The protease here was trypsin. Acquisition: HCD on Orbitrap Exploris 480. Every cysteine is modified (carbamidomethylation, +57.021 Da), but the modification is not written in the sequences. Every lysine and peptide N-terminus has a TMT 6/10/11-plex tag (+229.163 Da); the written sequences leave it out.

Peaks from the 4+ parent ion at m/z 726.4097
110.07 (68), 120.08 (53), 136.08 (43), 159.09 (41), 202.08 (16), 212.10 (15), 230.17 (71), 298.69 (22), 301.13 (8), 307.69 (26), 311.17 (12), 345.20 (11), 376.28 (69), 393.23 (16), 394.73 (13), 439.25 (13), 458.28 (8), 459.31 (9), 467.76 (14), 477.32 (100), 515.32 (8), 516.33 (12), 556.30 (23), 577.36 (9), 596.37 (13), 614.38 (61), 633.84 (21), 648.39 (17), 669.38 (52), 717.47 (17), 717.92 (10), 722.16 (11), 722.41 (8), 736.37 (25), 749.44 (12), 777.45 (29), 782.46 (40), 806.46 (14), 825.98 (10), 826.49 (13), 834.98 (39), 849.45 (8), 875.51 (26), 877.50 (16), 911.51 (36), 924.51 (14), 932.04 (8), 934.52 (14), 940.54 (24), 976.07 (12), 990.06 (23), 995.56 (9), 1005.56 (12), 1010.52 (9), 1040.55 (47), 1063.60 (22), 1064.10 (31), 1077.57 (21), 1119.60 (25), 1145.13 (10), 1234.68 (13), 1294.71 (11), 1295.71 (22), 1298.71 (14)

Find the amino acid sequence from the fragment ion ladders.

The precursor appears at m/z 726.4097 with charge 4+; its neutral mass is 2901.610 Da.

From the C-terminus, the y series, with water plus one proton (19.018) as its origin:
y1 376.28: +357.26 = K(+229.16)
y2 477.32: +101.04 = T
y3 614.38: +137.06 = H
y4 777.45: +163.07 = Y
y5 924.51: +147.06 = F
y 1234.68: +310.17 = a gap of unknown composition
The whole peptide (MH+) lies 1667.94 above the last y ion, matching a gap of unknown composition

b series, N-terminal end first, starting from the mass of a proton (1.007):
b1 393.23: +392.22 = Y with the terminal +229.16
b2 556.30: +163.07 = Y
b3 669.38: +113.08 = L/I
b4 782.46: +113.08 = L/I
b5 911.51: +129.05 = E
b6 1040.55: +129.04 = E

Across the two ladders, b 1040.55 to the complement of y 1234.68: 628.39 = a gap of unknown composition

So far the sequence reads YYLLEE{628.39}{310.17}FYHTK, with masses in place of the unread parts. L stands for leucine or isoleucine, which have the same mass.

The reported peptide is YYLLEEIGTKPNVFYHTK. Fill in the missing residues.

Gap 628.39 -> IGTK[TMT6plex] (628.411)
Gap 310.17 -> PNV (310.164)
Whole peptide: calculated 2901.625 Da, measured 2901.610.

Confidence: near certain, 99%
Assignments:
110.07 → imm(H)
120.08 → imm(F)
136.08 → imm(Y)
212.10 → int(PN)
230.17 → whole tag
298.69 → y3-H2O++
301.13 → int(YH)
307.69 → y3++
311.17 → int(PNV)
376.28 → y1+
393.23 → b1+
459.31 → y2-H2O+
477.32 → y2+
516.33 → int(GTK)
556.30 → b2+
596.37 → y3-H2O+
614.38 → y3+
669.38 → b3+
722.16 → precursor-NH3++++
722.41 → precursor-NH3++++ iso1
777.45 → y4+
782.46 → b4+
825.98 → b10-H2O++
834.98 → b10++
875.51 → y11++
911.51 → b5+
924.51 → y5+
932.04 → y12++
940.54 → b12++
990.06 → b13++
1040.55 → b6+
1063.60 → b14++
1064.10 → b14++ iso1
1145.13 → b15++
1234.68 → y8+